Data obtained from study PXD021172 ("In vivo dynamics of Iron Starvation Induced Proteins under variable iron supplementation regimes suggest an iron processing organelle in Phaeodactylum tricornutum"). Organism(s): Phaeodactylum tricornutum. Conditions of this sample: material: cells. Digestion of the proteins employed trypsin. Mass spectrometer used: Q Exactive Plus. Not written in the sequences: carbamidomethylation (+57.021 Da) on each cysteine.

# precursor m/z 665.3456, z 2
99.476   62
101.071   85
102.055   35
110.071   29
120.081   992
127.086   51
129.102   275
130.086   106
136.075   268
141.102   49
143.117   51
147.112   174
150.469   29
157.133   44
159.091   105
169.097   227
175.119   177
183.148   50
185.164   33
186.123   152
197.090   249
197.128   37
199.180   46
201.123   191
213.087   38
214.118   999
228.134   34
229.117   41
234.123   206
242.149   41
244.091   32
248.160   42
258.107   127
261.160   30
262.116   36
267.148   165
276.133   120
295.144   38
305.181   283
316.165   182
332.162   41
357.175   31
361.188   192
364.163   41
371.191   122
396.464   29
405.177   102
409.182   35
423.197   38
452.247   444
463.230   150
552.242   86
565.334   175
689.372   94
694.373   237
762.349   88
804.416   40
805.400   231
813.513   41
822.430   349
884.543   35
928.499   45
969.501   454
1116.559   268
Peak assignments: 147.112 y1, 248.160 y2, 305.181 y3, 452.247 y4, 565.334 y5, 694.373 y6, 822.430 y7, 969.501 y8, 1116.559 y9, 214.118 b2, 361.188 b3, 129.102 y1-H2O, 130.086 y1-NH3, 804.416 y7-H2O, 805.400 y7-NH3, 197.090 b2-NH3, 186.123 a2, 234.123 internal NF-CO, 258.107 internal QE, 261.160 internal IF, 262.116 internal NF, 267.148 internal FF-CO, 276.133 internal FQ, 295.144 internal FF, 371.191 internal QEI, 405.177 internal FQE, 552.242 internal FFQE, 101.071 immonium Q, 102.055 immonium E, 120.081 immonium F
Candidate sequences:
#1 VNFFQEIFGTK | 0.99
Modified residues: none; Molecular formula: C64H92N14O17; Calculated monoisotopic mass: 1328.6765 Da; Cleavages seen: 9 of 10; Source protein: Uncharacterized protein (PTTT1_LOCUS31203, A0A8J9SA88); Location: 154-164; Precursor neutral mass: 1328.677 Da; Order not fixed by the main ion series: V1-N2